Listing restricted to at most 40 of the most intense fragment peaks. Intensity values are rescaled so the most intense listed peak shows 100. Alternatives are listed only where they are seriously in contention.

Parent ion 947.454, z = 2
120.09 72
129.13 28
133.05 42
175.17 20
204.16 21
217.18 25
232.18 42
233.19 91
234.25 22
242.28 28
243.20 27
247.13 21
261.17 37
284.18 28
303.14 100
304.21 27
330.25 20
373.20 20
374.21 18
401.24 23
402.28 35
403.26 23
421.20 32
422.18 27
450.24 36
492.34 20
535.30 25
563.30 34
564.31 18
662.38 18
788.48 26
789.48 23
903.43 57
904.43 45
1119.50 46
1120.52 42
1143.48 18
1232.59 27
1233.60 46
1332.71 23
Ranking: {"FIC[+57.0215]AAVLTDDREENQL": "99%"}
Mods: carbamidomethylation on C3
Elemental formula: C80H128N22O29S
Theoretical neutral mass: 1892.8938 Da
Intensity explained: 35%
From protein: Uncharacterized protein (SPN3US_0109, G5DEK2)
Protein positions: 145-160
Protein's organism: Salmonella phage
Precursor neutral mass: 1892.893 Da
Interpreted peaks:
120.09 72 n/a
129.13 28 n/a
133.05 42 n/a
175.17 20 n/a
204.16 21 n/a
217.18 25 n/a
232.18 42 n/a
233.19 91 a2+
234.25 22 n/a
242.28 28 n/a
243.20 27 n/a
247.13 21 n/a
261.17 37 b2+
284.18 28 n/a
303.14 100 n/a
304.21 27 n/a
330.25 20 n/a
373.20 20 n/a
374.21 18 y3+
401.24 23 n/a
402.28 35 n/a
403.26 23 n/a
421.20 32 b3+
422.18 27 n/a
450.24 36 n/a
492.34 20 b4+
535.30 25 a5+
563.30 34 b5+
564.31 18 n/a
662.38 18 b6+
788.48 26 y6+
789.48 23 n/a
903.43 57 y7+
904.43 45 n/a
1119.50 46 y9+
1120.52 42 y9+ M+1
1143.48 18 n/a
1232.59 27 y10+
1233.60 46 n/a
1332.71 23 n/a

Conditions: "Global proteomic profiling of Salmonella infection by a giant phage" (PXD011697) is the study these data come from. Sample source (organism): Salmonella phage SPN3US. The sample: material: cells; medium: M9CA medium with glucose. Proteins were subjected to digestion with trypsin. Recorded on Orbitrap Fusion Lumos. Low-resolution MS/MS; allow 0.5 m/z on fragment masses.